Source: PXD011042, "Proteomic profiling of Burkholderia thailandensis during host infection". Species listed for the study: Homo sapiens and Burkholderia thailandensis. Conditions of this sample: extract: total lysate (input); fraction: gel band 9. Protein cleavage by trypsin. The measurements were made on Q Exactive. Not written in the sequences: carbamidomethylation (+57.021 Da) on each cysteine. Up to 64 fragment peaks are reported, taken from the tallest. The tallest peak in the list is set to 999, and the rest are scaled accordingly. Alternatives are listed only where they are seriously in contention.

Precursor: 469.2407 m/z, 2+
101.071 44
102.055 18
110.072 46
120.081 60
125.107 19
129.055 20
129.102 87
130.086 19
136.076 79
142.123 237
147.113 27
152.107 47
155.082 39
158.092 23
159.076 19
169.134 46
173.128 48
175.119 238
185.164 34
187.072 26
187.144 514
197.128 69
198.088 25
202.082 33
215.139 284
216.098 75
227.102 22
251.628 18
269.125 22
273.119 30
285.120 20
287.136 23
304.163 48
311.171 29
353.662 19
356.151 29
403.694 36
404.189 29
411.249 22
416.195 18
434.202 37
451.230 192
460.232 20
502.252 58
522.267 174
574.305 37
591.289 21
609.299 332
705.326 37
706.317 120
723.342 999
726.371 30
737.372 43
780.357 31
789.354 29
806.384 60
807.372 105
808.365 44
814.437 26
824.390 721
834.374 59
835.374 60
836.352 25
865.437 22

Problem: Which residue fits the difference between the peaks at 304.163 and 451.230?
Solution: The interval measures 147.067 and matches phenylalanine (F), residue mass 147.068.

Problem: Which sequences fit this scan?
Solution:
#1 ITNSAFER (firm)

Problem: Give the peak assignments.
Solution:
y6	723.34
y7	824.39
a2	187.14
y5	609.30
b2	215.14
y1	175.12
y3	451.23
y4	522.27
y6-NH3	706.32
int(TN)	216.10
b2-H2O	197.13
imm. F	120.08
y7-H2O	806.38
y2	304.16
y3-NH3	434.20
y6-H2O	705.33
y7-H2O(2+)	403.69
int(NS)	202.08
int(NSA)	273.12
b3-H2O	311.17
y7-NH3(2+)	404.19
int(TN-H2O)	198.09
y2-NH3	287.14
y1-NH3	158.09
y5-H2O	591.29
parent-H2O(2+)	460.23
y6-NH3(2+)	353.66
int(SA)	159.08
imm. E	102.06

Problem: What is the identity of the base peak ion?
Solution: The peak at m/z 723.342 belongs to y6, i.e. the last 6 residues (NSAFER), charge 1+.

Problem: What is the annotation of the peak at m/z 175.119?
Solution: At m/z 175.119: y1, corresponding to the last residue (R), charge 1+.

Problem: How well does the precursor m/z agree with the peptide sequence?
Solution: A theoretical m/z of 469.2405 puts the error at +0.4 ppm.

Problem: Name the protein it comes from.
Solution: Outer membrane beta-barrel domain protein (C7S16_3974, A0AAW9D0Y8, Burkholderia thailandensis), residues 104 to 111.